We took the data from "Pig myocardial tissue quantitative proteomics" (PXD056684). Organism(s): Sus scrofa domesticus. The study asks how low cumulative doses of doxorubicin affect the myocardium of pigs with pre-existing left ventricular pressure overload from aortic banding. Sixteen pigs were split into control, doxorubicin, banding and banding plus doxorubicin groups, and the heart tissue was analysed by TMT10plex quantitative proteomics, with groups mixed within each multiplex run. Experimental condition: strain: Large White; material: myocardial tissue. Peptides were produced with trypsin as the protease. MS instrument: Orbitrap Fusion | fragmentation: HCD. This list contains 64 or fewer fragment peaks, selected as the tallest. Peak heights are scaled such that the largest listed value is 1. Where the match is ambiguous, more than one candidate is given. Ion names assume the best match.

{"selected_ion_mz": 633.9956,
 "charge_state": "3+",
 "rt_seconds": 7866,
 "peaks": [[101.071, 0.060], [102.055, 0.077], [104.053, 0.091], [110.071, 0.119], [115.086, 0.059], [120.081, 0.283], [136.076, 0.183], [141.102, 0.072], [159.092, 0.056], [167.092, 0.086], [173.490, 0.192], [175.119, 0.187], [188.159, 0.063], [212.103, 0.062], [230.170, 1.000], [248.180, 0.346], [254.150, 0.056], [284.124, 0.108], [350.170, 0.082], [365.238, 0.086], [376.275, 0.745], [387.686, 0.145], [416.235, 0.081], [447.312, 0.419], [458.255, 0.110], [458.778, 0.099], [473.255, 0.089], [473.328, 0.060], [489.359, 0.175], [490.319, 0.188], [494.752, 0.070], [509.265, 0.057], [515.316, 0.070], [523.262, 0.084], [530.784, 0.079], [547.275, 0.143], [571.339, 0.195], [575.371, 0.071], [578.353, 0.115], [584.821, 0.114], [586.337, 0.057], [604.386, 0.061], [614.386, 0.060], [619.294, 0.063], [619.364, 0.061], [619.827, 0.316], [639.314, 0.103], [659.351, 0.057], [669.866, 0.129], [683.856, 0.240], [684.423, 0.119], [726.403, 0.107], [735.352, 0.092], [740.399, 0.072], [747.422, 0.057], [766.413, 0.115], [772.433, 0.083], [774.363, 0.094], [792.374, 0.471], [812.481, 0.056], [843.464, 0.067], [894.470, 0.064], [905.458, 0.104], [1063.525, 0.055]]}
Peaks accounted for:
376.275,y1+
447.312,y2+
578.353,y3+
766.413,y5+
894.470,y7+
416.235,b2+
547.275,b3+
735.352,b5+
792.374,b6+
905.458,b7+
1063.525,b9+
774.363,b6-H2O+
104.053,immonium M
230.170,cleaved tag
ID: [+229.1629]-DAMSTGLTGAMGMAK[+229.1629] 0.99
Mods: a TMT 6/10/11-plex tag on the N-terminus and a TMT 6/10/11-plex tag on K15 | Error: -1.1 ppm | Cleavages seen: 11 of 14 | Measured neutral mass: 1898.965 Da | Stretches of unproven order: D1-A2, S4-T5, M11-G12